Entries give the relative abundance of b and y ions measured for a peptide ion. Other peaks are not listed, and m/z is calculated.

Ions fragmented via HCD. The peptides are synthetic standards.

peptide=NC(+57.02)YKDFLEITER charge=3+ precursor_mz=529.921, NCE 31
(647.336 : 1000) <y5> / (518.293 : 940) <y4> / (405.209 : 860) <y3> / (828.334 : 230) <b6> / (275.081 : 220) <b2> / (175.119 : 200) <y1> / (304.162 : 130) <y2> / (1022.515 : 130) <y8> / (657.340 : 120) <y10^2> / (760.420 : 120) <y6>
(575.809 : 100) <y9^2> / (681.266 : 100) <b5> / (438.144 : 80) <b3> / (259.650 : 70) <y4^2> / (737.356 : 70) <y11^2> / (907.488 : 60) <y7> / (941.419 : 50) <b7> / (1070.461 : 50) <b8> / (203.108 : 40) <y3^2> / (414.671 : 40) <b6^2>
(535.734 : 20) <b8^2> / (341.137 : 10) <b5^2> / (471.213 : 10) <b7^2> / (566.239 : 10) <b4> / (1150.610 : 10) <y9>

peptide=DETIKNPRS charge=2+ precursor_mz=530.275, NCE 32
(601.342 : 1000) <y5> / (473.247 : 587) <y4> / (714.426 : 435) <y6> / (245.077 : 391) <b2> / (346.124 : 391) <b3> / (408.240 : 391) <y7^2> / (815.473 : 348) <y7> / (359.204 : 304) <y3> / (472.762 : 239) <y8^2> / (301.174 : 109) <y5^2>
(477.754 : 109) <b8^2> / (106.050 : 65) <y1> / (357.716 : 65) <y6^2> / (701.346 : 43) <b6> / (459.209 : 22) <b4>

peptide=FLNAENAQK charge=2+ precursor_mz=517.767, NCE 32
(774.374 : 1000) <y7> / (261.160 : 320) <b2> / (660.331 : 300) <y6> / (460.251 : 200) <y4> / (589.294 : 180) <y5> / (346.208 : 130) <y3> / (887.458 : 120) <y8> / (275.171 : 110) <y2> / (375.203 : 90) <b3> / (147.113 : 70) <y1>
(444.233 : 20) <y8^2> / (446.240 : 20) <b4>

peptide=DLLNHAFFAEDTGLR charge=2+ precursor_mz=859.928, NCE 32
(1126.553 : 1000) <y10> / (1055.516 : 990) <y9> / (446.272 : 570) <y4> / (908.447 : 450) <y8> / (632.309 : 340) <y11^2> / (1263.612 : 340) <y11> / (229.118 : 310) <b2> / (593.304 : 260) <b5> / (664.341 : 260) <b6> / (761.379 : 250) <y7>
(1377.655 : 210) <y12> / (689.331 : 190) <y12^2> / (561.299 : 120) <y5> / (342.202 : 110) <b3> / (690.342 : 110) <y6> / (175.119 : 100) <y1> / (811.410 : 100) <b7> / (745.873 : 90) <y13^2> / (802.415 : 80) <y14^2> / (1273.585 : 70) <b11>
(345.224 : 40) <y3> / (456.245 : 40) <b4> / (958.478 : 40) <b8> / (1029.515 : 30) <b9> / (1490.739 : 30) <y13> / (637.296 : 20) <b11^2> / (1158.558 : 20) <b10> / (288.203 : 10) <y2> / (1544.738 : 10) <b14>

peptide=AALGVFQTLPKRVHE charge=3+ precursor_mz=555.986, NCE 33
(705.896 : 1000) <y12^2> / (627.851 : 540) <y10^2> / (765.437 : 420) <y6> / (762.438 : 330) <y13^2> / (143.081 : 260) <b2> / (554.317 : 180) <y9^2> / (677.385 : 150) <y11^2> / (979.568 : 130) <y8> / (285.119 : 90) <y2> / (878.521 : 90) <y7>
(313.187 : 60) <b4> / (256.166 : 50) <b3> / (383.222 : 50) <y6^2> / (490.288 : 50) <y8^2> / (1107.627 : 50) <y9> / (148.060 : 40) <y1> / (540.289 : 40) <y4> / (797.957 : 40) <y14^2> / (384.188 : 30) <y3> / (668.384 : 30) <y5>
(439.764 : 20) <y7^2> / (641.885 : 20) <b12^2> / (1254.695 : 20) <y10> / (412.255 : 10) <b5> / (563.835 : 10) <b11^2> / (1126.662 : 10) <b11>

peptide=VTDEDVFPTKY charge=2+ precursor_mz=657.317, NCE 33
(508.277 : 1000) <y4> / (310.176 : 360) <y2> / (655.345 : 360) <y5> / (201.123 : 250) <b2> / (1113.510 : 230) <y9> / (560.220 : 180) <b5> / (1214.558 : 150) <y10> / (411.224 : 100) <y3> / (869.440 : 90) <y7> / (754.413 : 80) <y6>
(998.483 : 80) <y8> / (316.150 : 70) <b3> / (182.081 : 50) <y1> / (445.193 : 30) <b4> / (659.288 : 30) <b6> / (806.357 : 10) <b7>

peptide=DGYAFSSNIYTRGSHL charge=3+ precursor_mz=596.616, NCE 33
(336.119 : 1000) <b3> / (617.812 : 840) <y11^2> / (833.426 : 800) <y7> / (691.347 : 640) <y12^2> / (726.865 : 490) <y13^2> / (207.111 : 410) <y4^2> / (574.296 : 400) <y10^2> / (269.161 : 350) <y2> / (670.363 : 300) <y6> / (132.102 : 240) <y1>
(407.156 : 220) <b4> / (946.510 : 190) <y8> / (530.780 : 170) <y9^2> / (173.056 : 150) <b2> / (1060.553 : 150) <y9> / (569.315 : 120) <y5> / (1147.585 : 110) <y10> / (1234.617 : 100) <y11> / (413.214 : 90) <y4> / (473.759 : 80) <y8^2>
(417.217 : 70) <y7^2> / (356.193 : 50) <y3> / (808.397 : 30) <y14^2>

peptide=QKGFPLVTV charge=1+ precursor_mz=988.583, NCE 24
(528.339 : 1000) <y5> / (770.456 : 740) <b7> / (871.504 : 290) <b8> / (461.251 : 230) <b4> / (671.388 : 170) <b6> / (732.429 : 170) <y7> / (675.408 : 80) <y6> / (860.524 : 50) <y8> / (318.202 : 30) <y3>